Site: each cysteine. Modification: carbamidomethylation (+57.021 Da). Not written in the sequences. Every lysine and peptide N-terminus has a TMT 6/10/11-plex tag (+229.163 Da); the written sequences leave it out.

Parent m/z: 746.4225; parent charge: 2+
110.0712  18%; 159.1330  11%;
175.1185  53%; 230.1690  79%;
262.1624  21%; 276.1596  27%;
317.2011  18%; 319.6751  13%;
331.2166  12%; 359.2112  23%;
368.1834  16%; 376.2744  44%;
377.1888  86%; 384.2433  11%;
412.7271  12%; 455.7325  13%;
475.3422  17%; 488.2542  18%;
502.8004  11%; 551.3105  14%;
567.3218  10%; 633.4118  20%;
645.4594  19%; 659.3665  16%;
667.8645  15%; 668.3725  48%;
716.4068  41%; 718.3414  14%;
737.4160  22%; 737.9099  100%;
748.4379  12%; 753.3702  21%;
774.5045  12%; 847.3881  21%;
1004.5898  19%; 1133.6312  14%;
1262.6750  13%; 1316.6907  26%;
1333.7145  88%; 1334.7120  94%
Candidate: EETEELKR (prob. 99%)
Mods: only the fixed ones | Molecular formula: C58[13C]8H112N14[15N]2O22 | Precursor error: -2.8 ppm | Matched intensity: 39% | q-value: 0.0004 | Protein: X-ray repair cross-complementing protein 6 (XRCC6, P12956) | Residues: 332-339 | Species: Homo sapiens | Measured neutral mass: 1490.830 Da
Peak assignments:
- 175.1185: y1
- 230.1690: intact tag
- 331.2166: a1
- 359.2112: b1
- 488.2542: b2
- 502.8004: y6++
- 567.3218: y7++
- 645.4594: y3
- 659.3665: b7++
- 718.3414: b4
- 737.4160: precursor-H2O++
- 737.9099: precursor-NH3++
- 774.5045: y4
- 847.3881: b5
- 1004.5898: y6
- 1133.6312: y7

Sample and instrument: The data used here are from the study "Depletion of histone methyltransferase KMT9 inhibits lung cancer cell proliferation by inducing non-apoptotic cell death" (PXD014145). Origin (species): Homo sapiens. Conditions of this sample: strain: A549; material: cells; time: 3 days after transfection; medium: DMEM with 10% fetal calf serum; mixed conditions: siControl and siKMT9alpha knock-down, 4 replicates each. The digest was prepared with trypsin. The peptide ions were fragmented by HCD; the mass spectrometer was Q Exactive.